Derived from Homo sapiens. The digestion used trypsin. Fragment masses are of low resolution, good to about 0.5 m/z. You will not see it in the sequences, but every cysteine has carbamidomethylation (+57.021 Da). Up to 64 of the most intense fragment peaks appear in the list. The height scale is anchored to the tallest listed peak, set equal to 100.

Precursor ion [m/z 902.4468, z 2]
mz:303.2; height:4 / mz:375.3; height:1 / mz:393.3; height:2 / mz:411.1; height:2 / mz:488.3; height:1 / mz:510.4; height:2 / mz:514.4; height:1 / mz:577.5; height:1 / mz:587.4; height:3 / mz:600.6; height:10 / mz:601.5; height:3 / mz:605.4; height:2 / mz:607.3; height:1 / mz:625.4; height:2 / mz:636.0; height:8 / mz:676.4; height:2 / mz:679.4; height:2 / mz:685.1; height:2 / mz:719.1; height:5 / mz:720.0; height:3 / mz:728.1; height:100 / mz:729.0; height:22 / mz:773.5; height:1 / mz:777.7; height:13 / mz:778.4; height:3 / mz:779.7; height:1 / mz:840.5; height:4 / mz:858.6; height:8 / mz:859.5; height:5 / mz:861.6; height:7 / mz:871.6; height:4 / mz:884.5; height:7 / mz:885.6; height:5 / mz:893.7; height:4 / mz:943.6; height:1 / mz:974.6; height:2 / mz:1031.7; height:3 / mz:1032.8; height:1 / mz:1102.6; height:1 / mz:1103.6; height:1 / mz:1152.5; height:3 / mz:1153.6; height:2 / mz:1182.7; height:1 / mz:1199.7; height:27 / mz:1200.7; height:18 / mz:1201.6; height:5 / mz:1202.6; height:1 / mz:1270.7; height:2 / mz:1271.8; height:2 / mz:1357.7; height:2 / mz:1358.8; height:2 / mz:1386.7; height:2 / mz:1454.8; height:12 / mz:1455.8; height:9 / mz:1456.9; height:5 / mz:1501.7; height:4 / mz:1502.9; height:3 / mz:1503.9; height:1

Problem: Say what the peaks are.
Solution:
303.2	y3
676.4	y6
861.6	y8
1031.7	y10
1199.7	y12
600.6	y12 2+
636.0	y13 2+
1357.7	y14
679.4	y14 2+
1454.8	y15
728.1	y15 2+
777.7	y16 2+
1386.7	b14
1501.7	b15
719.1	y15-H2O 2+
587.4	b6-H2O
893.7	parent-H2O 2+
1032.8	y10 13C
1200.7	y12 13C
1358.8	y14 13C
1455.8	y15 13C

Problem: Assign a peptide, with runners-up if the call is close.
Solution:
1) SYVPSAPAGLGKEEDAGR (confidence 99%)

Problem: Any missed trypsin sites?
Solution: The number of missed sites is 1: after K12.

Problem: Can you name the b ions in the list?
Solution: b14 and b15.

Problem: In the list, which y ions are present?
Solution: y3, y6, y8, y10, y12, y13, y14, y15 and y16.

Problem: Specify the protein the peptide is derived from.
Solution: GRAM domain-containing protein 4 (GRAMD4, Q6IC98), residues 421 to 438.